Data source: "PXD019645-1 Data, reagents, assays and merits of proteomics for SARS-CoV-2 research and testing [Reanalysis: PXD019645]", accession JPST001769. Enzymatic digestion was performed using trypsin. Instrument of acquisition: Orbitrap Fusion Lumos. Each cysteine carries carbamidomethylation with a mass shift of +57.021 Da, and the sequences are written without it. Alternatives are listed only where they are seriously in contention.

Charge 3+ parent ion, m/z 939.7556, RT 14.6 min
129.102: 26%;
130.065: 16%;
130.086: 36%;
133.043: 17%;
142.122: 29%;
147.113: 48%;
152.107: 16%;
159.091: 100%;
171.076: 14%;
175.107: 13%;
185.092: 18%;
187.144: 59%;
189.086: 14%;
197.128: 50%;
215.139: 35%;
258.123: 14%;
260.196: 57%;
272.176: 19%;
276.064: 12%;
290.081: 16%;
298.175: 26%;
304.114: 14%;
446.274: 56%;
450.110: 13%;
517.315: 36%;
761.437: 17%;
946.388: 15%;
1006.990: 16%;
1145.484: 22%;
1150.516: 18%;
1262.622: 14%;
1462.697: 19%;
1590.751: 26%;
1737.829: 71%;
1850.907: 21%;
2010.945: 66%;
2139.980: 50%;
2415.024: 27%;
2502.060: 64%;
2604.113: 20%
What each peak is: 147.113: y1 +K; 260.196: y2 +I; 446.274: y3 +W; 517.315: y4 +A; 761.437: y6 +ML; 1262.622: y10; 1462.697: y12 +AE; 1590.751: y13 +Q; 1737.829: y14 +F; 1850.907: y15 +L; 2010.945: y16 +C; 2139.980: y17 +E; 1150.516: y18 2+ +C; 2415.024: y19 +D; 2502.060: y20 +S; 215.139: b2 +LT; 129.102: y1-H2O; 130.086: y1-NH3; 197.128: b2-H2O; 298.175: b3-H2O; 187.144: a2; 171.076: int(TS-H2O); 189.086: int(TS); 258.123: int(AW); 276.064: int(DC); 290.081: int(CE); 304.114: int(TSD); 450.110: int(CEC); 133.043: C(cam) immonium; 159.091: W immonium
ID: LTTSDCECLFQAEDRDDMLAWIK
Confidence in the match: 0.99
Precursor mass error: -0.2 ppm
Backbone bonds with an ion: 16 of 22
Precursor neutral mass: 2816.245 Da